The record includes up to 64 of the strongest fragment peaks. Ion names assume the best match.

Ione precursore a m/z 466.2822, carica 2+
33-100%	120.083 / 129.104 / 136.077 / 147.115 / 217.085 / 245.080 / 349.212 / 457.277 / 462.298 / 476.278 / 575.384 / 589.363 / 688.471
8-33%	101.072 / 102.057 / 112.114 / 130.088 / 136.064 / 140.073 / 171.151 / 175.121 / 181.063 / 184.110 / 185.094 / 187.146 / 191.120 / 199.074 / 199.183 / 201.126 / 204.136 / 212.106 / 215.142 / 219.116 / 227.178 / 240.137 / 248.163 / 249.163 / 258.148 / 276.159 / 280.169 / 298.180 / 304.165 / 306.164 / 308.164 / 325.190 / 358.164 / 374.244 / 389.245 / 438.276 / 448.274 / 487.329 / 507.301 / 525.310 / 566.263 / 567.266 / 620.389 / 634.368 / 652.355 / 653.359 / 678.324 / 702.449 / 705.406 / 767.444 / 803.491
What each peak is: y1 = 147.115; y2 = 276.159; y3 = 389.245; y4 = 476.278; y5 = 589.363; y6 = 702.449; y7 = 803.491; y1-H2O = 129.104; y1-NH3 = 130.088; y2-H2O = 258.148; b2-H2O = 212.106; b3-H2O = 325.190; b4-H2O = 438.276; b5-H2O = 525.310; b7-H2O = 767.444; a1 = 101.072; p-H2O^2 = 457.277; imm E = 102.057
Peptide candidates:
1. QTIISLEK, 99%
Elemental formula: C41H74N10O14
Monoisotopic mass: 930.5386 Da
Error: +12.1 ppm
Precursor neutral mass: 930.550 Da
Order taken from the database: none
Likely also present: DELIITTK (2+, m/z 466.77): b2 = 245.080; y2 = 248.163; y3 = 349.212; b3 = 358.164; y4 = 462.298; y5 = 575.384; y6 = 688.471

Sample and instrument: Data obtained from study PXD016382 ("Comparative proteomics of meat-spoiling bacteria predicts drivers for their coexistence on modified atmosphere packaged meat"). Sample conditions: material: bacterial cells; medium: meat simulation medium; time: exponential growth phase. The peptides come from proteins digested with trypsin. Measured on Q Exactive HF-X (HCD).